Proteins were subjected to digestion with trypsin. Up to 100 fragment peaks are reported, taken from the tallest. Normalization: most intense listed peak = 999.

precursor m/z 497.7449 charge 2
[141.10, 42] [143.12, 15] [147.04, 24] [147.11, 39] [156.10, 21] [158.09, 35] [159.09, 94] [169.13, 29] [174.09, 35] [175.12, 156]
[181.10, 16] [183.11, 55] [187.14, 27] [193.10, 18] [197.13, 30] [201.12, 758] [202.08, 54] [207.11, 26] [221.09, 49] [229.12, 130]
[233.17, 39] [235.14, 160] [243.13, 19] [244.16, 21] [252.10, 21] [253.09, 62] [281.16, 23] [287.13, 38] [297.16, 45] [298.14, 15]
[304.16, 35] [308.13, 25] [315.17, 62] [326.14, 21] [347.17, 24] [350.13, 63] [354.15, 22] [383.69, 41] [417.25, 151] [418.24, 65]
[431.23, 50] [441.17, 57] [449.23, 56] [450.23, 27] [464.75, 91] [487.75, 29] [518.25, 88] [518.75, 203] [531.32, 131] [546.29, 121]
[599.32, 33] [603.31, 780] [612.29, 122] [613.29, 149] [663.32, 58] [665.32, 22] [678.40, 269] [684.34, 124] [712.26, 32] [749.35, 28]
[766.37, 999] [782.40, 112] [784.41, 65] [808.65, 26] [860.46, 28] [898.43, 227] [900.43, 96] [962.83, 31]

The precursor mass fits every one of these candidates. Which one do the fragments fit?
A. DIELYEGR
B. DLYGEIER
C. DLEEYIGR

Candidate B, DLYGEIER. Counting the matched b and y ions gives 4 for A, 8 for B and 4 for C.

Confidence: almost certain
Peak identities:
175.12 → y1
304.16 → y2
417.25 → y3
546.29 → y4
603.31 → y5
766.37 → y6
383.69 → y6^2
229.12 → b2
158.09 → y1-17
287.13 → y2-17
431.23 → y7-18^2
201.12 → a2
193.10 → internal YG-28
221.09 → internal YG
243.13 → internal EI
350.13 → internal YGE